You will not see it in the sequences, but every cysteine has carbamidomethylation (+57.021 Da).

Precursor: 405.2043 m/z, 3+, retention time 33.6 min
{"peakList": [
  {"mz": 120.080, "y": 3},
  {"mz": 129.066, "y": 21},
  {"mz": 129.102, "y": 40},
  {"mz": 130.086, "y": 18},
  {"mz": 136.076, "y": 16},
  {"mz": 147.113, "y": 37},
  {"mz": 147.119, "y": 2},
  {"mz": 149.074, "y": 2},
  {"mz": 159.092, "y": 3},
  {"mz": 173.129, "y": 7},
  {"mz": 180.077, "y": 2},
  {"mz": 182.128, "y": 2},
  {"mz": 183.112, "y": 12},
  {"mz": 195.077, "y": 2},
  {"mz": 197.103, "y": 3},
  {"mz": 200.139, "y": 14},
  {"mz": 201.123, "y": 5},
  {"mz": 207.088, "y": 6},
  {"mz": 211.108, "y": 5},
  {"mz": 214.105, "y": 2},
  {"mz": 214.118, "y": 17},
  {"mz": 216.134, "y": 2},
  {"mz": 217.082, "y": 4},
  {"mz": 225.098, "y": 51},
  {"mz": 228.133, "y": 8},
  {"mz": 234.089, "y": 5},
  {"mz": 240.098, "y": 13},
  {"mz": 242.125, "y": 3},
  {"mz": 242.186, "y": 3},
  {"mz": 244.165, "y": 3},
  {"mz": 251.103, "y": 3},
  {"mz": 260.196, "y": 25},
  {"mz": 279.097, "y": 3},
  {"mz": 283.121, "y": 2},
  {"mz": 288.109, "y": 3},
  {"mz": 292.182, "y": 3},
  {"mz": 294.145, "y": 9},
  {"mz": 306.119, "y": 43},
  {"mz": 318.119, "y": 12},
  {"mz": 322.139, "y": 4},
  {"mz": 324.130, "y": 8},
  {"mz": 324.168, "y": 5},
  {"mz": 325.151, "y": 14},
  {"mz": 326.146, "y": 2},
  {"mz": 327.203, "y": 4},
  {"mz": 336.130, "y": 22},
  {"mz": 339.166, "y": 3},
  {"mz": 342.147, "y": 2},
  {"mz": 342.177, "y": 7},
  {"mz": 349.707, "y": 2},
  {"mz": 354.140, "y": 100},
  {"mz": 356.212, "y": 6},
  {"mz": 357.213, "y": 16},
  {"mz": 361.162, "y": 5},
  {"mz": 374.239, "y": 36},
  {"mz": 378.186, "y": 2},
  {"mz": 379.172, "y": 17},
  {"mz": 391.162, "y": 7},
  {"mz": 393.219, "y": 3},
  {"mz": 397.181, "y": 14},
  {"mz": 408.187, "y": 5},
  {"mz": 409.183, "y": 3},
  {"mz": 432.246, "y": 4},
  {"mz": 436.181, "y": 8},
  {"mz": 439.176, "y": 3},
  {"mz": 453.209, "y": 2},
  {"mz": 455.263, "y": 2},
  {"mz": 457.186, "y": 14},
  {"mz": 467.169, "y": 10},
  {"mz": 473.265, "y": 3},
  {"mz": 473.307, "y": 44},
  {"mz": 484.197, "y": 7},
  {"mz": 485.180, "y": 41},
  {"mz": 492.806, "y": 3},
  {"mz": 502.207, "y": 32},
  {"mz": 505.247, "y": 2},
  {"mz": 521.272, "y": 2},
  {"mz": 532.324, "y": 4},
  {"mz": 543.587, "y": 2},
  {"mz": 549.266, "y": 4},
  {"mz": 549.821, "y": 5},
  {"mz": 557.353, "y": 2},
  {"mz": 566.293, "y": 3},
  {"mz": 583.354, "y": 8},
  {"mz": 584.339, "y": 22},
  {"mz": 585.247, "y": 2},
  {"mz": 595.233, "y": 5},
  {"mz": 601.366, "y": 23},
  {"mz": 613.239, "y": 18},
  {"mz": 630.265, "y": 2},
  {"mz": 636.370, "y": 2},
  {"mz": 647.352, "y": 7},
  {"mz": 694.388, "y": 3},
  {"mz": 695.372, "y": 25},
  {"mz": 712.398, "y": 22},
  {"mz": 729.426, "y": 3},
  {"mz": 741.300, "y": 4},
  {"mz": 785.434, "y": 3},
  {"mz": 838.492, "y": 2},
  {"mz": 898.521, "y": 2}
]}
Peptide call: HSEMQQVNLK
Match probability: 99%
Modifications: none
Monoisotopic mass: 1212.5921 Da
Precursor mass error: -0.9 ppm
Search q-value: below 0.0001
Source protein: Coatomer subunit beta' (LOC113504086, A0A7E5WNS7)
Stretches of unproven order: H1-S2
Peaks accounted for: 354.140 (b3), 225.098 (b2), 473.307 (y4), 485.180 (b4), 129.102 (y1-H2O), 147.113 (y1), 374.239 (y3), 260.196 (y2), 601.366 (y5), 584.339 (y5-NH3), 712.398 (y6-NH3), 336.130 (b3-H2O), 130.086 (y1-NH3), 613.239 (b5), 214.118 (internal-VN), 357.213 (y3-NH3), 200.139 (internal-QV-CO), 457.186 (a4), 467.169 (b4-H2O), 228.133 (internal-QV), 342.177 (internal-QVN), 207.088 (b2-H2O), 595.233 (b5-H2O), 234.089 (b4-H2O++), 217.082 (internal-SE), 741.300 (b6), 327.203 (internal-VNL), 242.186 (y2-H2O), 197.103 (a2), 729.426 (y6), 585.247 (a5), 326.146 (a3), 455.263 (internal-QVNL)

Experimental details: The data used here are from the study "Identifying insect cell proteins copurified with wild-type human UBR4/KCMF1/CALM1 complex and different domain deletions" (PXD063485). Sample organism: Trichoplusia ni. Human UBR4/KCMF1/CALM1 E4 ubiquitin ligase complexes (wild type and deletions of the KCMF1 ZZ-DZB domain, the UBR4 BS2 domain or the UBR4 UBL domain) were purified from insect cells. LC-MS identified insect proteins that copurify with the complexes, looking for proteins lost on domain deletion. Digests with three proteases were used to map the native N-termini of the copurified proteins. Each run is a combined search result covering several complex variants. The sample: strain: High Five cells; material: purified recombinant human UBR4/KCMF1/CALM1 complex with copurified insect proteins; extract: HisTrap affinity and size-exclusion purification. Protein digestion was performed with trypsin. MS/MS on Orbitrap Exploris 480, fragmentation by HCD.